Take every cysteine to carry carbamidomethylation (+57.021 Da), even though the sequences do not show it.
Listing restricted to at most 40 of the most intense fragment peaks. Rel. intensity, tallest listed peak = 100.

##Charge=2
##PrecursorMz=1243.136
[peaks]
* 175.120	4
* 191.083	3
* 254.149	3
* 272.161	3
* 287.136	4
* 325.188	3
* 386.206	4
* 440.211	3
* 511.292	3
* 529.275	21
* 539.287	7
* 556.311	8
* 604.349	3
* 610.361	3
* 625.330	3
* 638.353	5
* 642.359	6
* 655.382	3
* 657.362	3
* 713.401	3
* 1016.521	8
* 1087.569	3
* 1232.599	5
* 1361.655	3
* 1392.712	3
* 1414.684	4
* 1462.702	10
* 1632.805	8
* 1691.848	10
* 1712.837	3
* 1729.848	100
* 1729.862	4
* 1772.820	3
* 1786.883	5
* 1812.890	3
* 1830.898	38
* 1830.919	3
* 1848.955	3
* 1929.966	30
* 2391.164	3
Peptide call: GITANVVTPGLTETDMTAALPQER
Confidence: 99%
Could also be: none in contention
Calculated monoisotopic mass: 2484.2530 Da; Residues the ladder does not order: G1-T3, A4-V6, G10-L11, T12-E13, T14-D15, M16-A18, P21-E23
Identified fragments: 175.12 y1, 254.15 b3-H2O, 272.16 b3, 287.14 y2-NH3, 325.19 b4-H2O, 386.21 internal TANV, 440.21 b5-NH3, 529.28 y4, 539.29 b6-NH3, 556.31 b6, 625.33 y5-NH3, 638.35 b7-NH3, 642.36 y5, 655.38 b7, 713.40 y6, 1016.52 y9, 1232.60 y11, 1462.70 y13, 1632.81 y15, 1712.84 y16-NH3, 1729.85 y16, 1812.89 y17-H2O, 1830.90 y17, 1929.97 y18

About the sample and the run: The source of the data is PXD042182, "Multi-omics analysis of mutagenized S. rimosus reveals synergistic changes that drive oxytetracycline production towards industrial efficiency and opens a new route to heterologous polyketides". The sample was taken from Streptomyces rimosus subsp. rimosus. Digested with trypsin. Measured on Q Exactive HF. Fragment peaks have been charge-reduced to 1+ wherever their charge could be determined.